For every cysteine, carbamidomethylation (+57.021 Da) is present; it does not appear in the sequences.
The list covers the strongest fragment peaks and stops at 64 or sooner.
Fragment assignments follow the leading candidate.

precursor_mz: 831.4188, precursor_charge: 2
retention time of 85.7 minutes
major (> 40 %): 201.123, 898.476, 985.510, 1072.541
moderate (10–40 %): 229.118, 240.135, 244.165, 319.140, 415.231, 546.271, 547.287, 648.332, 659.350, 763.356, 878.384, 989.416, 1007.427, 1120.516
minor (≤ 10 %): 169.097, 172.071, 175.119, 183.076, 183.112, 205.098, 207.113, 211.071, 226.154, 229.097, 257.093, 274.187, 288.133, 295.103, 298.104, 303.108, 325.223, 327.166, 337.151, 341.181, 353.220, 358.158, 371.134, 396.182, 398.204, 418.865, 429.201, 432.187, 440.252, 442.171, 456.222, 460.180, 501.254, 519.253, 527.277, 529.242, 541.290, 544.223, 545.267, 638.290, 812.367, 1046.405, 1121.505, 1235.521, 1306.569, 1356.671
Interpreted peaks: 244.165 = y2; 415.231 = y4; 546.271 = y5; 659.350 = y6; 898.476 = y9; 985.510 = y10; 1072.541 = y11; 1356.671 = y14; 226.154 = y2-H2O; 341.181 = y3-NH3; 398.204 = y4-NH3; 529.242 = y5-NH3; 288.133 = b3-H2O; 460.180 = b5-NH3; 169.097 = int(PA); 172.071 = int(GN); 183.112 = int(LS-H2O); 201.123 = int(LS); 205.098 = int(FG); 240.135 = int(PAA); 303.108 = int(MGN); 319.140 = int(FGN); 327.166 = int(SPAA); 353.220 = int(PAAI)
Suggested sequence: ASFGNLSSPAAIMGNPK (very high, 99%)
Explained intensity: 61% | Measured neutral mass: 1660.823 Da | Cleavage: one end was not made by the enzyme

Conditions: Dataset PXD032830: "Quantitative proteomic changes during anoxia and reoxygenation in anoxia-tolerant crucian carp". Experimental condition: organism: Carassius carassius. Peptides were generated by digestion with trypsin. The instrument used was Q Exactive.